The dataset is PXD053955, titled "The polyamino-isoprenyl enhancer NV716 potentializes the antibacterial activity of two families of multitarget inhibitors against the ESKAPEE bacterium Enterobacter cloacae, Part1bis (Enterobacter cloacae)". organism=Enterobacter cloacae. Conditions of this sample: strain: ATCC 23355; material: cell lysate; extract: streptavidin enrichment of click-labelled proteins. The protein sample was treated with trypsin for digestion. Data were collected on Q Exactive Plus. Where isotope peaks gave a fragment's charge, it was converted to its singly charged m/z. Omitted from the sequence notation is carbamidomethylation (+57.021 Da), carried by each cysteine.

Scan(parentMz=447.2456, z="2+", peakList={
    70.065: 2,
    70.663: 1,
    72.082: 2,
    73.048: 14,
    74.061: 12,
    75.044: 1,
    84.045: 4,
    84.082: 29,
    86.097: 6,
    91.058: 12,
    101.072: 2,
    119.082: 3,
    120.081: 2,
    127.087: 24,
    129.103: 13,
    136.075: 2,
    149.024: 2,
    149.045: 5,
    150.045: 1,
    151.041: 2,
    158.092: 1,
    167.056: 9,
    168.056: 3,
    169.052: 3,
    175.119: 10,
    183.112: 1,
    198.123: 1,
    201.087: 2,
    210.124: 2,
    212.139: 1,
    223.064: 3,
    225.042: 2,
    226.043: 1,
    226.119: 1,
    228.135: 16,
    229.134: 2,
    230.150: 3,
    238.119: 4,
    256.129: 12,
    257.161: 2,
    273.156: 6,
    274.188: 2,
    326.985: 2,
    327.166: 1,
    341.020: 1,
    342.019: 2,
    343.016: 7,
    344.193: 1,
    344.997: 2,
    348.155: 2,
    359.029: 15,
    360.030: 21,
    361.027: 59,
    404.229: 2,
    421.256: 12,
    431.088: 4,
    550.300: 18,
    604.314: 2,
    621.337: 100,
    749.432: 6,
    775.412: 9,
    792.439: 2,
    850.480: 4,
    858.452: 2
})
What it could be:
1) TK[Carbamyl]AEFVR - 90%
Formula: C39H64N12O12; Calculated monoisotopic mass: 892.4767 Da; Matched intensity: 41%; Bond coverage: 6 of 6; Measured neutral mass: 892.477 Da
Ions assigned: {"72.082": "V immonium", "74.061": "a1", "84.045": "E-H2O immonium", "120.081": "F immonium", "158.092": "y1-NH3", "175.119": "y1", "256.129": "b2-NH3", "257.161": "y2-NH3", "273.156": "b2", "274.188": "y2", "327.166": "b3-NH3", "344.193": "b3", "348.155": "internal AEF", "404.229": "y3-NH3", "421.256": "y3", "550.300": "y4", "604.314": "y5-NH3", "621.337": "y5", "775.412": "y6-NH3", "792.439": "y6"}